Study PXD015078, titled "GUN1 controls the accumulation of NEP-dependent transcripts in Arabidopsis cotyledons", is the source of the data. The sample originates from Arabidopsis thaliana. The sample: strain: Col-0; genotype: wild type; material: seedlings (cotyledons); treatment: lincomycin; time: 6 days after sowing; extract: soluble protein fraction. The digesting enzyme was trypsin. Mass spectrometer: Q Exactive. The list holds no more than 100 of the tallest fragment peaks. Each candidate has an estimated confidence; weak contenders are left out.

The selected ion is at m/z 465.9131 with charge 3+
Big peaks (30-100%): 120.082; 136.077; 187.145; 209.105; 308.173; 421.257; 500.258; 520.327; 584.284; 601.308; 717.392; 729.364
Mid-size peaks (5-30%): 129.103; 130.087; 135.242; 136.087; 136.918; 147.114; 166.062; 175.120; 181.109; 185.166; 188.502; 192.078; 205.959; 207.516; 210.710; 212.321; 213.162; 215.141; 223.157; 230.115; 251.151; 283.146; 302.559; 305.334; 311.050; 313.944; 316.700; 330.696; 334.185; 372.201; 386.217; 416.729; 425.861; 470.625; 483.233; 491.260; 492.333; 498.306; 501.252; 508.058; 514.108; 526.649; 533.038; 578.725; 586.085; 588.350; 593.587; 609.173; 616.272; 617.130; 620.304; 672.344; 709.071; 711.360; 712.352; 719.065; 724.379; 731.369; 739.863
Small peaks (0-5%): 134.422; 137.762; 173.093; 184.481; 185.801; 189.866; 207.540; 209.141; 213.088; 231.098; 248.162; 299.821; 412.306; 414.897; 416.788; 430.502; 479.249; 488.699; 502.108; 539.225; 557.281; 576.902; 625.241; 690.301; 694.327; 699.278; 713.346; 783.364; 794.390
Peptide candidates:
#1 AHVIVM[Oxidation]GATNRPN (99%)
Mods: oxidation on M6
Chemical formula: C58H98N20O18S
Calculated monoisotopic mass: 1394.7089 Da
Mass error: +6.2 ppm
Share of listed intensity explained: 43%
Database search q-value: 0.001
Order not shown by the fragments: A1-H2, P12-N13
Marked peaks: 601.308 (y5); 308.173 (b3); 520.327 (b5); 209.105 (b2); 729.364 (y7); 421.257 (b4); 500.258 (y4); 584.284 (y5-NH3); 724.379 (b7); 711.360 (y7-H2O); 230.115 (y2); 483.233 (y4-NH3); 372.201 (int TNR); 334.185 (b6^2+); 672.344 (y6); 386.217 (y3); 181.109 (a2); 185.166 (int VI-CO); 492.333 (a5); 213.162 (int VI); 213.088 (y2-NH3); 173.093 (int AT)